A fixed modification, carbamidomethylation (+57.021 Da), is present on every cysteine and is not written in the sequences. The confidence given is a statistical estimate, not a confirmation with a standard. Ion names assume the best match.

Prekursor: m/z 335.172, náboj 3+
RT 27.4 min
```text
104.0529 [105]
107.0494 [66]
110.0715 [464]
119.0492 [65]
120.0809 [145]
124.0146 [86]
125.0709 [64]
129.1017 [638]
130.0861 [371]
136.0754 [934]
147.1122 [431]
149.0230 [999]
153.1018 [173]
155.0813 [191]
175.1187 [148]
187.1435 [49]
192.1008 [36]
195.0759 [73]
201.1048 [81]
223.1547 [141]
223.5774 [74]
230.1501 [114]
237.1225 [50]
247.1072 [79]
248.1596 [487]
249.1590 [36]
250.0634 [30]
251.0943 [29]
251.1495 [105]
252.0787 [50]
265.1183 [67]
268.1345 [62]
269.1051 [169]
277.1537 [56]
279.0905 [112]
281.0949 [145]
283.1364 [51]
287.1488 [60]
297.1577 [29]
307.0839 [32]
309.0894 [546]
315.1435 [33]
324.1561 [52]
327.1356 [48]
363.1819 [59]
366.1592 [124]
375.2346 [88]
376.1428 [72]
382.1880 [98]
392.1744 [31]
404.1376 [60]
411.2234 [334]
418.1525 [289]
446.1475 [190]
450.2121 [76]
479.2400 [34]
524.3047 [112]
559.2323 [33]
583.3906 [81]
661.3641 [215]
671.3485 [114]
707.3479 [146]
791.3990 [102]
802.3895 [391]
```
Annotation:
y1 +K 147.1122
y2 +T 248.1596
y3 +Y 411.2234
y4 +I 524.3047
y5 +H 661.3641
y7+++ +PM 297.1577
y1-H2O 129.1017
y1-NH3 130.0861
y2-H2O 230.1501
b2-NH3 195.0759
a3 315.1435
int PMH 366.1592
int MHI 382.1880
int PMHI 479.2400
immonium M 104.0529
immonium H 110.0715
immonium Y 136.0754
Shortlist:
  NPMHIYTK (very high)
Chemical formula: C45H70N12O12S
Monoisotopic mass: 1002.4957 Da
Matched intensity: 44%
Cleavages seen: 6 of 7
Observed mass: 1002.494 Da
Stretches of unproven order: P2-M3

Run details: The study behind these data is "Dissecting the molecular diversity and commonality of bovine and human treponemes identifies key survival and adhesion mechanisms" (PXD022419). Sample details: material: cell pellet. Protease used: trypsin. MS used: Q Exactive.